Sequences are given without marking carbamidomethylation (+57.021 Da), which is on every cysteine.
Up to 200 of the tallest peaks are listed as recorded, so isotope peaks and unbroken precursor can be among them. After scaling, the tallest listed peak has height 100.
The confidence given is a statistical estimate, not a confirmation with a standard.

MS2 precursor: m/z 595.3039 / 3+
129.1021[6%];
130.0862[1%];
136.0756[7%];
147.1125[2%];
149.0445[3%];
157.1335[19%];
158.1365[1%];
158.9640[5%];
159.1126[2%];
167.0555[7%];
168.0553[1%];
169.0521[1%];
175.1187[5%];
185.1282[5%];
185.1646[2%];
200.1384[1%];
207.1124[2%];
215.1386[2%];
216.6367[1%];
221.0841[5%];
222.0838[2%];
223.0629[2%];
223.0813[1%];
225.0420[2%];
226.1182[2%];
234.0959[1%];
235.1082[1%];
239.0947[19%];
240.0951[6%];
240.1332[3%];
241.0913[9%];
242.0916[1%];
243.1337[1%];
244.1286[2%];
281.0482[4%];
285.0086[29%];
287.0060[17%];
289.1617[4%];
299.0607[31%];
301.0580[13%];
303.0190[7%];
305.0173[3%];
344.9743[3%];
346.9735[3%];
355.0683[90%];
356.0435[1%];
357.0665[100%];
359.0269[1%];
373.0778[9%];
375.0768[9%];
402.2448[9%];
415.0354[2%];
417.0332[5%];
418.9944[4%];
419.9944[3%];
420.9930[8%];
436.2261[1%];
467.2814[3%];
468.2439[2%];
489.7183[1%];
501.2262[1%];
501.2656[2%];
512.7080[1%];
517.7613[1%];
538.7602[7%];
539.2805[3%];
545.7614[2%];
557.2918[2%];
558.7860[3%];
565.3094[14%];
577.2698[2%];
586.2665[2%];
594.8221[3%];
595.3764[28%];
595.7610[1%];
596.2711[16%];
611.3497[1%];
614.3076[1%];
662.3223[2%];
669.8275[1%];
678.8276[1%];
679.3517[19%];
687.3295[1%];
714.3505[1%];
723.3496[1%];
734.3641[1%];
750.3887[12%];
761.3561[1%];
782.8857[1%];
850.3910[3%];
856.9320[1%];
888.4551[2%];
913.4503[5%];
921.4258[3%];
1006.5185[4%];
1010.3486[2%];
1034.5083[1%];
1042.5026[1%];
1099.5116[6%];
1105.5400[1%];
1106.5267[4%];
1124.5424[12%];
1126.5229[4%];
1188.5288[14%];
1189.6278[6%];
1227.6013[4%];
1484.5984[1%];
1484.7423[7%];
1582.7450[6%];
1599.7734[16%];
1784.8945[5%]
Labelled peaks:
136.0756: immonium Y
157.1335: a2
158.1365: a2 M+1
175.1187: y1
185.1282: b2
289.1617: y2
402.2448: y3
436.2261: b8++
501.2656: int DKEK
517.7613: b9++
539.2805: b5-H2O
557.2918: b5
565.3094: y4
614.3076: y10++
662.3223: y5-NH3
669.8275: y11-H2O++
678.8276: y11++
679.3517: y5
734.3641: y12-NH3++
750.3887: y6
856.9320: y14++
913.4503: y7
1006.5185: a9
1034.5083: b9
1042.5026: y8
1099.5116: y9
1105.5400: b10
1227.6013: y10
1484.7423: y12
1582.7450: y13-NH3
1599.7734: y13
Peptide candidates: {"ALDKEKGEYANYINR": 0.99}
Modified residues: none
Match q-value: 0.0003
Source protein: Neurotransmitter-gated ion-channel ligand-binding domain-containing protein (NCAV_0884, A0A2K5AQY6)
Protein's organism: Candidatus Nitrosocaldus
Stretches of unproven order: none

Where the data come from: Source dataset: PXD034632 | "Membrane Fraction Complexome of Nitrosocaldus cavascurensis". Sample origin: Candidatus Nitrosocaldus cavascurensis. The study investigates the subunit composition of the archaeal ammonia monooxygenase (AMO) complex using blue-native PAGE complexome profiling of membrane protein complexes. This dataset covers the thermophilic ammonia-oxidizing archaeon Nitrosocaldus cavascurensis, grown as a bioreactor batch culture; selected gel bands from one membrane preparation were analysed by mass spectrometry. Conditions of this sample: material: cell membrane fraction; medium: freshwater medium with 1 mM ammonium chloride and 1 mM pyruvate; setting: bioreactor batch culture at 68 °C, pH 7.0; extract: n-dodecyl-beta-D-maltoside solubilized membrane proteins, blue-native PAGE gel bands. Protease for the digest: trypsin. Mass spectrometer used: Q Exactive HF. Processing: isotope clusters collapsed and converted to charge 1; other peaks left as measured.